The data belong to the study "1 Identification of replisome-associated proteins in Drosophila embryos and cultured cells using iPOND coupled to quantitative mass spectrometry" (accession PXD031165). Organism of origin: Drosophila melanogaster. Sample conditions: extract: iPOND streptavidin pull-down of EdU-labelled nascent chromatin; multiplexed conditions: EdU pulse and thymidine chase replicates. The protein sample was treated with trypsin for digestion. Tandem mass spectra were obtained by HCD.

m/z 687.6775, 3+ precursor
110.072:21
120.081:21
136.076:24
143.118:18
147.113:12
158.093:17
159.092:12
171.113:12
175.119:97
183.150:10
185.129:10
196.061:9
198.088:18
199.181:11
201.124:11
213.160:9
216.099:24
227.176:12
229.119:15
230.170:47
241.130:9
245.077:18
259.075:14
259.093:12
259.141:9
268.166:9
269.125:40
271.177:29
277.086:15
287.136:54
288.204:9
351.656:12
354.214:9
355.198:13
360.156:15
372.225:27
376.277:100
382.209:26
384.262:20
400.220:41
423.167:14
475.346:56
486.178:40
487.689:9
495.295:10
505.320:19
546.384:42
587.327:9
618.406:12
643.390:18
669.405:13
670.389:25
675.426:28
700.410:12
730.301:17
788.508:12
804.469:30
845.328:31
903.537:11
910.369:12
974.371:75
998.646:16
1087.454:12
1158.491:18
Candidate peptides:
1. HSM(ox)NPFDEIAVEEAVK(tmt) - 85%
2. H(ox)SMNPFDEIAVEEAVK(tmt) - 10%
Localization is not certain.
Formula: C87[13C]4H142N21[15N]O30S; Calculated monoisotopic mass: 2060.0087 Da; Mass error: +0.9 ppm; Matched intensity: 42%; Cleavages seen: 11 of 15; Source protein: Electron transfer flavoprotein subunit beta (Etfb, Q8MR58); Taxon: Drosophila melanogaster; Precursor neutral mass: 2060.011 Da
Identified fragments for the leading candidate:
110.072:21 [H immonium]
120.081:21 [F immonium]
136.076:24 [unassigned]
143.118:18 [unassigned]
147.113:12 [unassigned]
158.093:17 [unassigned]
159.092:12 [unassigned]
171.113:12 [unassigned]
175.119:97 [unassigned]
183.150:10 [unassigned]
185.129:10 [unassigned]
196.061:9 [unassigned]
198.088:18 [unassigned]
199.181:11 [unassigned]
201.124:11 [unassigned]
213.160:9 [unassigned]
216.099:24 [unassigned]
227.176:12 [unassigned]
229.119:15 [unassigned]
230.170:47 [intact tag]
241.130:9 [unassigned]
245.077:18 [unassigned]
259.075:14 [unassigned]
259.093:12 [unassigned]
259.141:9 [unassigned]
268.166:9 [unassigned]
269.125:40 [unassigned]
271.177:29 [unassigned]
277.086:15 [unassigned]
287.136:54 [unassigned]
288.204:9 [unassigned]
351.656:12 [unassigned]
354.214:9 [unassigned]
355.198:13 [unassigned]
360.156:15 [int(PFD)]
372.225:27 [unassigned]
376.277:100 [y1]
382.209:26 [unassigned]
384.262:20 [unassigned]
400.220:41 [unassigned]
423.167:14 [b7++]
475.346:56 [y2]
486.178:40 [b4]
487.689:9 [b8++]
495.295:10 [unassigned]
505.320:19 [unassigned]
546.384:42 [y3]
587.327:9 [unassigned]
618.406:12 [unassigned]
643.390:18 [unassigned]
669.405:13 [unassigned]
670.389:25 [unassigned]
675.426:28 [y4]
700.410:12 [unassigned]
730.301:17 [b6]
788.508:12 [unassigned]
804.469:30 [y5]
845.328:31 [b7]
903.537:11 [y6]
910.369:12 [b8-CH4SO]
974.371:75 [b8]
998.646:16 [unassigned]
1087.454:12 [b9]
1158.491:18 [b10]